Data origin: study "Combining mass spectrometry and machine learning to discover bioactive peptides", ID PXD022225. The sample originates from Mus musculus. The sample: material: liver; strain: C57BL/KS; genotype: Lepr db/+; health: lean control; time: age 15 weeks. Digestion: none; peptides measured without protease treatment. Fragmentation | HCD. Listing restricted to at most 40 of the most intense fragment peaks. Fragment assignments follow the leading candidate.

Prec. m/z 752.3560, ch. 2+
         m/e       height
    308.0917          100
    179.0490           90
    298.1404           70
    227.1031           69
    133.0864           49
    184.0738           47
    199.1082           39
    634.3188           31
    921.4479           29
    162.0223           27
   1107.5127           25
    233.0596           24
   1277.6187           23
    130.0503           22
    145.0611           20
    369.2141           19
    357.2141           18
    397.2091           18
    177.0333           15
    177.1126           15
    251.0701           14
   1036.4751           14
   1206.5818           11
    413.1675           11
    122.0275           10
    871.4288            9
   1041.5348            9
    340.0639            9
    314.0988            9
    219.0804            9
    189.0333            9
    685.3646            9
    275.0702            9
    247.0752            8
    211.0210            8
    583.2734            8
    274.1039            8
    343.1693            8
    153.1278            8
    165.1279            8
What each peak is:
- 921.45: y8
- 1036.48: y9
- 1107.51: y10
- 1206.58: y11
- 1277.62: y12
- 227.10: b2
- 298.14: b3
- 397.21: b4
- 583.27: b6
- 634.32: b12²⁺
- 219.08: y2-H2O
- 199.11: a2
- 369.21: a4
Rank 1: PEAVADVRQSVDMS
Assignment confidence: 90%
Other contenders: none found
Mods: none | Calculated mass: 1502.7035 Da | Mass error: -4.0 ppm | From protein: Adrenodoxin, mitochondrial (Fdx1, P46656) | Protein positions: 172-185 | Residues whose order the peaks leave open: P1-E2, V7-D12, M13-S14